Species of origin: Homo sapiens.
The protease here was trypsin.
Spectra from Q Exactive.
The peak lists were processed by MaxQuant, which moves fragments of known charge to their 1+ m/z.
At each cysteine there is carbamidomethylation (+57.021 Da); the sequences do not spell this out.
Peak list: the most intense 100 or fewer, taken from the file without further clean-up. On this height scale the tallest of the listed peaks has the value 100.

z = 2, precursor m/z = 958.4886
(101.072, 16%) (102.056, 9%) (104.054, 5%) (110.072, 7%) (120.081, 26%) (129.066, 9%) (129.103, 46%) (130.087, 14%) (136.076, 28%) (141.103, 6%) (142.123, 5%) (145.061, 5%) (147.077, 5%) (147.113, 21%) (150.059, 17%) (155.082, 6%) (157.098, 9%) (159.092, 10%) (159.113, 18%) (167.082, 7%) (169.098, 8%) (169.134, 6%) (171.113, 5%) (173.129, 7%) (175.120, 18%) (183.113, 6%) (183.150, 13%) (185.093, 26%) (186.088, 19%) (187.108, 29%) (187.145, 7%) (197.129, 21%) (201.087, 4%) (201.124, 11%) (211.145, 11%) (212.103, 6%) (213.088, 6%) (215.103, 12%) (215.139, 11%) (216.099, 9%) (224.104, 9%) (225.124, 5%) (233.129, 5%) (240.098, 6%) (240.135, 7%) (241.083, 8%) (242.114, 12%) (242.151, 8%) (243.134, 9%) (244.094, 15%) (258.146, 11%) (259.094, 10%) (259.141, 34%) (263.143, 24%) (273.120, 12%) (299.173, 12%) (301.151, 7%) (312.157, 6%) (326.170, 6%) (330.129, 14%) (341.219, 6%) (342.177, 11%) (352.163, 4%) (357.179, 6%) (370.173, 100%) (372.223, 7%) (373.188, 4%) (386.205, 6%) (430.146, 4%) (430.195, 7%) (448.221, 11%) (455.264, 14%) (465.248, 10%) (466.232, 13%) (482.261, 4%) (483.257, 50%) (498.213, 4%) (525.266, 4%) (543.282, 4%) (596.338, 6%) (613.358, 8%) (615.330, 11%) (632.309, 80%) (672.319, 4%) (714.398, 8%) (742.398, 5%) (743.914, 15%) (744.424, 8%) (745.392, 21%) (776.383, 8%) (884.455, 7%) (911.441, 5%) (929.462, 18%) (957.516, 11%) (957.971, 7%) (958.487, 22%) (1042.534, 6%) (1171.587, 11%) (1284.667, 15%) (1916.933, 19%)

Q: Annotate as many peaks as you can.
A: 101.072 immonium Q, 102.056 immonium E, 104.054 immonium M, 150.059 y1, 159.113 a2, 169.098 b2-H2O, 187.108 b2, 224.104 int. PSG-H2O, 242.114 int. PSG, 263.143 y2, 273.120 int. SGQ, 299.173 int. GQL, 357.179 int. DQL, 370.173 int. PSGQ, 373.188 y3-H2O, 386.205 int. SGQL, 430.195 b4, 448.221 y4, 483.257 int. PSGQL, 525.266 b5-H2O, 543.282 b5, 632.309 y6, 672.319 b6, 745.392 y7, 911.441 b8-H2O, 929.462 b8, 958.487 precursor++, 1042.534 b9, 1171.587 b10, 1284.667 b11

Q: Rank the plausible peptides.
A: SVDQLEKEIELPSGQLM, probability 99%